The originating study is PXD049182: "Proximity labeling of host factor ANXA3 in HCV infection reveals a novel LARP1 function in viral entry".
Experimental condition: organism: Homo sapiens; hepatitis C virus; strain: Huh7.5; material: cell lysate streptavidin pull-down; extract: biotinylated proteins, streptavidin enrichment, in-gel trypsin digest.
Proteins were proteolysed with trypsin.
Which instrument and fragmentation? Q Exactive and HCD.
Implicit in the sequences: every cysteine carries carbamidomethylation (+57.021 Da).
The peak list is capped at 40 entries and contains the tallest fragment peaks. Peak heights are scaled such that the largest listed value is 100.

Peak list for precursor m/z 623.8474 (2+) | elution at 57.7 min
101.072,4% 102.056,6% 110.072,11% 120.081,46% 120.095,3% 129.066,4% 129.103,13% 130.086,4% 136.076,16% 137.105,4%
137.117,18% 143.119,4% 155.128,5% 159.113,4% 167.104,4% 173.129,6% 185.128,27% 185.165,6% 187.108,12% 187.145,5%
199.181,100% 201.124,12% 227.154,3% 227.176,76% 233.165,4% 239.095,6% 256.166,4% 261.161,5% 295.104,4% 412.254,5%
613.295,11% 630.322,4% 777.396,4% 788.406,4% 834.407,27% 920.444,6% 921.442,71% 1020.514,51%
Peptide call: ILVSGEM[Oxidation]AAALR (90%)
Chemical formula: C53H95N15O17S | Matched intensity: 64% | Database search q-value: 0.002 | Protein match: Transcription factor TFIIIB component B'' homolog (BDP1, A6H8Y1) | Residues: 837-848 | Residues the ladder does not order: E6-R12
Peak assignments:
  102.06 imm E
  159.11 internal VS-CO
  185.13 internal AL
  187.11 internal VS
  199.18 a2
  227.18 b2
  256.17 internal AAL
  777.40 y7
  834.41 y8
  921.44 y9
  1020.51 y10